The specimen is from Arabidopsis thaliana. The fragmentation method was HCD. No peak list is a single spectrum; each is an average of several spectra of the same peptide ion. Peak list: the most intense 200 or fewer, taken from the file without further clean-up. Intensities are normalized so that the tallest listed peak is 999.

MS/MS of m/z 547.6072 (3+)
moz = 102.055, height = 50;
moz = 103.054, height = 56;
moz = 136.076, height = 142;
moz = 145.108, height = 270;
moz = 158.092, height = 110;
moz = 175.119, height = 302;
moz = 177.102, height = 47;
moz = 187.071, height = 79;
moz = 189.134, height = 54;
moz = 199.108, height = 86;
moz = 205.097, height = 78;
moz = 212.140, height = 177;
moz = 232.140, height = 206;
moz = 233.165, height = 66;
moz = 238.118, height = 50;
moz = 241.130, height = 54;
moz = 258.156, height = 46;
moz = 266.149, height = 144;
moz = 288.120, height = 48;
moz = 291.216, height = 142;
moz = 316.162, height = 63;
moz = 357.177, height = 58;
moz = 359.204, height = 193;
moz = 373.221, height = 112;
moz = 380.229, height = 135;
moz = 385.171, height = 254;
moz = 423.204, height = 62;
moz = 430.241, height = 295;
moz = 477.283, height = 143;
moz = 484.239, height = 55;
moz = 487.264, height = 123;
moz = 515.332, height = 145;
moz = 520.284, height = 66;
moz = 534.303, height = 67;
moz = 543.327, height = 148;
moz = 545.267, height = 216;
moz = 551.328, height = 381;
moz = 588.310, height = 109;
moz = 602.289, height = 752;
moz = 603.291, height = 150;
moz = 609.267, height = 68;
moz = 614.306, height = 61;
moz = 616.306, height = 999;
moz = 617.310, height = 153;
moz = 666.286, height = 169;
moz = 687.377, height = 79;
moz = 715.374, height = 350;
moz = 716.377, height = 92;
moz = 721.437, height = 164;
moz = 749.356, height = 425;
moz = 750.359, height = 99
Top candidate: [+144.1021]-SPTGEVIFGGETM[+15.9949]R
How sure: high, 99%
Next best: n/a
PTMs: an iTRAQ 4-plex tag on the N-terminus and oxidation on M13 | Molecular formula: C67[13C]3H113N18[15N]O24S | Theoretical neutral mass: 1639.7998 Da | Matched intensity: 68% | Cleavages seen: 9 of 13 | Source protein: Photosystem II CP43 reaction center protein (psbC, P56778) | Species: Arabidopsis thaliana
Marked peaks:
| m/z | ion |
|---|---|
| 102.055 | imm E |
| 145.108 | tag ion |
| 158.092 | y(1)-NH3 |
| 175.119 | y(1) |
| 232.140 | b(1) |
| 258.156 | y(2)-CH4SO |
| 288.120 | TGE internal |
| 359.204 | y(3)-CH4SO |
| 385.171 | PTGE internal |
| 423.204 | y(3) |
| 430.241 | b(3) |
| 484.239 | PTGEV internal |
| 487.264 | b(4) |
| 545.267 | y(5)-CH4SO |
| 588.310 | a(5) |
| 602.289 | y(6)-CH4SO |
| 603.291 | y(6)-CH4SO isotope |
| 609.267 | y(5) |
| 616.306 | b(5) |
| 617.310 | b(5) isotope |
| 666.286 | y(6) |
| 687.377 | a(6) |
| 715.374 | b(6) |
| 716.377 | b(6) isotope |
| 749.356 | y(7)-CH4SO |
| 750.359 | y(7)-CH4SO isotope |